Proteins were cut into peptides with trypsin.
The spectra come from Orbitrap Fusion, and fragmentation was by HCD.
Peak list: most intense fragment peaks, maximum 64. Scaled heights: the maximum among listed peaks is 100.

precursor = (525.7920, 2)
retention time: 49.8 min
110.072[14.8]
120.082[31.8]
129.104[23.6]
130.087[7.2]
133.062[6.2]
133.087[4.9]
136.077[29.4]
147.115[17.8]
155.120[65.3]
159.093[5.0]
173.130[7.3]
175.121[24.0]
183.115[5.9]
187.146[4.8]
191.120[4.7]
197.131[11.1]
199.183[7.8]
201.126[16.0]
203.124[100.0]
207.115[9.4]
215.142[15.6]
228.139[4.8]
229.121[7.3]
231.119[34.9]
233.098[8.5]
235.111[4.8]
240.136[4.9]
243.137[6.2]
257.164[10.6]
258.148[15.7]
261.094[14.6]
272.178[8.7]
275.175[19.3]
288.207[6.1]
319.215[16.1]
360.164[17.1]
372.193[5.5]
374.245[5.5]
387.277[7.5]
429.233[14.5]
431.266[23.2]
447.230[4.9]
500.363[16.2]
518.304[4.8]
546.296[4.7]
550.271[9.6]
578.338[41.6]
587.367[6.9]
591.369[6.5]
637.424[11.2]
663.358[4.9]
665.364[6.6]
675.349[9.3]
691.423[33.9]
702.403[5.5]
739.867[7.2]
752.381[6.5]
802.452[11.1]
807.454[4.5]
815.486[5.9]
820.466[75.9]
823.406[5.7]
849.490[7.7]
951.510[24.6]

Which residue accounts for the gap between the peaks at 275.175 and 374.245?
The gap is 99.070, which matches valine (V), residue mass 99.068.

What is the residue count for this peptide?
9 residues in total.

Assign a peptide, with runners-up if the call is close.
{"VMEIFGVQK": "very high, 99%"}

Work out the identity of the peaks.
imm(F)	120.082
y1-18	129.104
y1-17	130.087
y1	147.115
a2	203.124
internal-EI-28	215.142
internal-VQ	228.139
b2	231.119
internal-ME-28	233.098
internal-EI	243.137
y2-18	257.164
y2-17	258.148
internal-ME	261.094
y2	275.175
b3	360.164
y3	374.245
y4	431.266
internal-EIFG	447.230
y5	578.338
y6	691.423
y7-18	802.452
y7	820.466
y8	951.510